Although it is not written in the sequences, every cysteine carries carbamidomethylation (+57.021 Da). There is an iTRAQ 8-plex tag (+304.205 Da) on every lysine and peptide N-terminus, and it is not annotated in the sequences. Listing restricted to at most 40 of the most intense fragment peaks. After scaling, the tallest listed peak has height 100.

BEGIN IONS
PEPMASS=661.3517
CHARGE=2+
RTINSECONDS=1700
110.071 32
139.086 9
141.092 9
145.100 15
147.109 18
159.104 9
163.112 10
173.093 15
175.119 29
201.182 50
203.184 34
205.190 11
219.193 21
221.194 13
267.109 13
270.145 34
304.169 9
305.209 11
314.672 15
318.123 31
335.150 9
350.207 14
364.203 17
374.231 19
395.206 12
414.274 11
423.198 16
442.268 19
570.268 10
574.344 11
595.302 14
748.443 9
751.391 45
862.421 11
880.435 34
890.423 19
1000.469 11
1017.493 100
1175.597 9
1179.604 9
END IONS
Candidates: {"HEGVFICR": 0.99}
PTMs: only the fixed ones
Chemical formula: C51[13C]7H92N17[15N]O15S
Precursor mass error: -2.0 ppm
Matched intensity: 32%
Taxon: Capra hircus
Order not fixed by the main ion series: G3-V4, F5-I6
Assignments: 751.391 = y6, 880.435 = y7, 110.071 = immonium H, 318.123 = y2-NH3, 175.119 = y1, 442.268 = b1, 364.203 = b4^2, 595.302 = y4, 862.421 = y7-H2O, 414.274 = a1, 335.150 = y2

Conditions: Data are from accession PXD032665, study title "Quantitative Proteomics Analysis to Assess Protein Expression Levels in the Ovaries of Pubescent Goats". The sample material stems from Capra hircus. Conditions of this sample: strain: Anhui white goat; material: ovary; itraq mix: prepubertal and pubertal ovaries. Digestion of the proteins employed trypsin. Run on Q Exactive HF.